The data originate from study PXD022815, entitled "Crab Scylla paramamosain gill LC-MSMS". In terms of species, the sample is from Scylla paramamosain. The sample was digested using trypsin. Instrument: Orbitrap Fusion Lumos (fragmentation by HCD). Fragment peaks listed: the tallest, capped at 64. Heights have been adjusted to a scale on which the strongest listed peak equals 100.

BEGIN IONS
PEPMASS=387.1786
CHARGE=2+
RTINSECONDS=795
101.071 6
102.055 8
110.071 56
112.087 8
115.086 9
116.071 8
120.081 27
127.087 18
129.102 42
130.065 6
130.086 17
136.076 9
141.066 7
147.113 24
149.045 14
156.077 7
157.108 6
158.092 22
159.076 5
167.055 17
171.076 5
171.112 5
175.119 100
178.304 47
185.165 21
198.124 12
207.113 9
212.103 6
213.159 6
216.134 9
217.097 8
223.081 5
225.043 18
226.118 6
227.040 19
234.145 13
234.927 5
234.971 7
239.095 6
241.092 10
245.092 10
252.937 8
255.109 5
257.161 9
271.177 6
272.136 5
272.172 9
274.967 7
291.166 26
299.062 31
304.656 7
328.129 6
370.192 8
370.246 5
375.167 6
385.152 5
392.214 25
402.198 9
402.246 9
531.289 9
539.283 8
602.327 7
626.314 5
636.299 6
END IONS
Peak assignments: 147.113 is y1 +K, 234.145 is y2 +S, 291.166 is y3 +G, 392.214 is y4 +T, 539.283 is y5 +F, 626.314 is y6 +S, 129.102 is y1-H2O, 130.086 is y1-NH3, 216.134 is y2-H2O, 304.656 is y6-H2O++, 171.076 is b2-CH4SO, 120.081 is imm. F
What it could be:
- M[Oxidation]SFTGSK - 0.99
Formula: C32H52N8O12S
Precursor error: +0.1 ppm
Bond coverage: 6 of 6
Protein's organism: Scylla paramamosain
Precursor neutral mass: 772.343 Da